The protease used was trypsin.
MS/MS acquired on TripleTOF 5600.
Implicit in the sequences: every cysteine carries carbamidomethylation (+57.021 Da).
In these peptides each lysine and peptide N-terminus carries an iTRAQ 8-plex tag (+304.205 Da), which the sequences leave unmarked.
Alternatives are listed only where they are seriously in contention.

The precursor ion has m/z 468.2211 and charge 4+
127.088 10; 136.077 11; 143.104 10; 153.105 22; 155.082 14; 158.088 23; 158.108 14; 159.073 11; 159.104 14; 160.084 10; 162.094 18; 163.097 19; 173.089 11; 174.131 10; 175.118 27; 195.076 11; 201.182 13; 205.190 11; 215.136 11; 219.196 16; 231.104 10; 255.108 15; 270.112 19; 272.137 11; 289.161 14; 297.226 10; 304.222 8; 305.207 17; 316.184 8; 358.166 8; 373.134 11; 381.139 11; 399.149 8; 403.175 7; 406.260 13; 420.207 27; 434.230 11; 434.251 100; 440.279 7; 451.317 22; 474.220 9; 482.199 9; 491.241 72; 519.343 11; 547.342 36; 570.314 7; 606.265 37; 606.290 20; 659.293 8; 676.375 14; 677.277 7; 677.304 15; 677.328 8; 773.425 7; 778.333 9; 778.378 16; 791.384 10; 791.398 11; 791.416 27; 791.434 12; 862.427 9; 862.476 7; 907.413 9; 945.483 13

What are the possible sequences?
ELEDATETADAMNR, high

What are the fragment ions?
y1 175.12, y2-17 272.14, y2 289.16, y3-17 403.18, a1 406.26, y3 420.21, b1 434.25, y4-17 474.22, y4 491.24, a2 519.34, b2 547.34, y5 606.27, y6-18 659.29, b3 676.38, y6 677.30, b4 791.42, b6-18 945.48

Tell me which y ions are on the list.
y1, y2, y3, y4, y5 and y6.

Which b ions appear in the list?
b1, b2, b3 and b4.